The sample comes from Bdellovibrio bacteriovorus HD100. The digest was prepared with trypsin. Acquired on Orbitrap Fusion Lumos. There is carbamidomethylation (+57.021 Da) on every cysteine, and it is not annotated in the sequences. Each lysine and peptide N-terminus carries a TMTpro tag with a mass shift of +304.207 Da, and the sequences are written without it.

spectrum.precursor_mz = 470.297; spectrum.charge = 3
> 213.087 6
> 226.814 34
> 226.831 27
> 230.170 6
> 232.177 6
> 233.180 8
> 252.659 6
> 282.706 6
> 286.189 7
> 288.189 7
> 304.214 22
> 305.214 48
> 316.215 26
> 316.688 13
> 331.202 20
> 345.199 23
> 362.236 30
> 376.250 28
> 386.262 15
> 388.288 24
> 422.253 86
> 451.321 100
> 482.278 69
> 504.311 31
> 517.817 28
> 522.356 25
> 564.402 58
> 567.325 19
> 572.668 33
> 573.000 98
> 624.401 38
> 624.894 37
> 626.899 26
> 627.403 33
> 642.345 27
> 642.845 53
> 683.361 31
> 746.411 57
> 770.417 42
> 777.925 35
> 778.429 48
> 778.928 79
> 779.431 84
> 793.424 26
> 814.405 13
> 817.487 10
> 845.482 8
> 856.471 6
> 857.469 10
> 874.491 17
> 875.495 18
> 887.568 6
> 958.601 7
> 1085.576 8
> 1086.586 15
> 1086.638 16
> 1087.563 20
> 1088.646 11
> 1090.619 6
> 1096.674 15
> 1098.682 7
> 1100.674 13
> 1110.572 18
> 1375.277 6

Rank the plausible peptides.
AQQGGVLK - 99%

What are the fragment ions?
282.706 = y2^2; 305.214 = intact tag; 376.250 = b1; 451.321 = y1; 504.311 = b2; 564.402 = y2; 746.411 = b5; 817.487 = a6; 845.482 = b6